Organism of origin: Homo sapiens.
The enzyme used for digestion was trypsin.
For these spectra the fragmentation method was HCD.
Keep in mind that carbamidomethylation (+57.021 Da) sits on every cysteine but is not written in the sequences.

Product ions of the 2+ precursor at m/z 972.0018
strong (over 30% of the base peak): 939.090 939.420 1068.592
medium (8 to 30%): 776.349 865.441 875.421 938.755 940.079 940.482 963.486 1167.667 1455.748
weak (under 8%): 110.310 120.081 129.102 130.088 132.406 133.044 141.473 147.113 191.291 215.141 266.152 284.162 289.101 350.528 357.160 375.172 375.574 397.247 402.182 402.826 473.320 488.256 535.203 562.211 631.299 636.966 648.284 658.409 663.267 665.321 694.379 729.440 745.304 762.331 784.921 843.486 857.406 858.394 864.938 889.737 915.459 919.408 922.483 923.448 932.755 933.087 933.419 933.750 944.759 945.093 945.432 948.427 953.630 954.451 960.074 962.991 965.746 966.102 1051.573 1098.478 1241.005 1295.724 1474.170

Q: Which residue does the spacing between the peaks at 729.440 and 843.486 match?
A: They sit 114.046 apart, and that matches asparagine (N) (residue mass 114.043).

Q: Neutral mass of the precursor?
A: Evaluating 2 × (m/z − 1.00728) gives 1941.989 Da.

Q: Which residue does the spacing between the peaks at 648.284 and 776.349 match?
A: Here the gap is 128.065, a match for glutamine (Q) with its residue mass of 128.059.

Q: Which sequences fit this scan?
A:
- ITCLCQVPQNAANRGLK (prob. 99%)

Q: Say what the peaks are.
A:
147.113  y(1)+ +K
473.320  y(4)+ +RGL
658.409  y(6)+ +AN
729.440  y(7)+ +A
843.486  y(8)+ +N
1068.592  y(10)+ +PQ
1167.667  y(11)+ +V
1295.724  y(12)+ +Q
1455.748  y(13)+ +C
784.921  y(14)++ +L
864.938  y(15)++ +C
915.459  y(16)++ +T
215.141  b(2)+ +IT
375.172  b(3)+ +C
488.256  b(4)+ +L
648.284  b(5)+ +C
776.349  b(6)+ +Q
875.421  b(7)+ +V
129.102  y(1)-H2O+
130.088  y(1)-NH3+
1051.573  y(10)-NH3+
357.160  b(3)-H2O+
857.406  b(7)-H2O+
858.394  b(7)-NH3+
954.451  b(8)-H2O+
962.991  prec-H2O++
963.486  prec-NH3++
402.182  internal LCQ
535.203  internal TCLC
562.211  internal CLCQ
133.044  imm. C(cam)
865.441  y(15)++ M+1

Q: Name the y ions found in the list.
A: y1, y4, y6, y7, y8, y10, y11, y12, y13, y14, y15 and y16.

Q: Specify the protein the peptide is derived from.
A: Alanine--tRNA ligase, cytoplasmic (AARS1, P49588), residues 899 to 915.

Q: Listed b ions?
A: b2, b3, b4, b5, b6 and b7.

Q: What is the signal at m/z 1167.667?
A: m/z 1167.667 = y(11)+; the last 11 residues (VPQNAANRGLK), charge 1+.